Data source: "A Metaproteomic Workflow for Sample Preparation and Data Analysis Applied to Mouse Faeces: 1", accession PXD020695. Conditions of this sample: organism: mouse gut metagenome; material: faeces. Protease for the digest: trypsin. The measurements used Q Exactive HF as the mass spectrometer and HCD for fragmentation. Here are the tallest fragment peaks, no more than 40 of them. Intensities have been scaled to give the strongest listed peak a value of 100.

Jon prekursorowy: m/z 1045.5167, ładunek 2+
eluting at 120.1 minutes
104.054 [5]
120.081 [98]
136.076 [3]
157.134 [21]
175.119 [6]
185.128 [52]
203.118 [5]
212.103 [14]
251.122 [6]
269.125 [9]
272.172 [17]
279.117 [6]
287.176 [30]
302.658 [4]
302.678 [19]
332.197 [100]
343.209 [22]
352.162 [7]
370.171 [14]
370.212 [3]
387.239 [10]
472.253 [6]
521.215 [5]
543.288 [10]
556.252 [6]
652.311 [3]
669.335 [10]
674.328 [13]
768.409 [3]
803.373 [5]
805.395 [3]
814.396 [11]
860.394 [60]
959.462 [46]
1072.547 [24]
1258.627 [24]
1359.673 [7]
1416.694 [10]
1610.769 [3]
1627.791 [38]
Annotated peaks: 175.119 y1 +R, 272.172 y2 +P, 343.209 y3 +A, 472.253 y4 +E, 543.288 y5 +A, 803.373 y7 +EM, 860.394 y8 +G, 959.462 y9 +V, 1072.547 y10 +I, 1258.627 y11 +W, 1359.673 y12 +T, 1627.791 y15 +PNG, 814.396 y15(2+), 185.128 b2 +AI, 332.197 b3 +F, 674.328 b6 +MPN, 1416.694 b13, 1610.769 y15-NH3, 805.395 y15-H2O(2+), 157.134 a2, 212.103 int PN, 251.122 int FM-CO, 269.125 int PNG, 279.117 int FM, 370.171 int PNGT, 556.252 int PNGTW, 669.335 int PNGTWI, 104.054 imm(M), 120.081 imm(F)
Likeliest peptide: AIFMPNGTWIVGEMAEAPR - 0.99
Error: +3.0 ppm
Intensity explained: 87%
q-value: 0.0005
Residues whose order the peaks leave open: A1-I2, P5-N6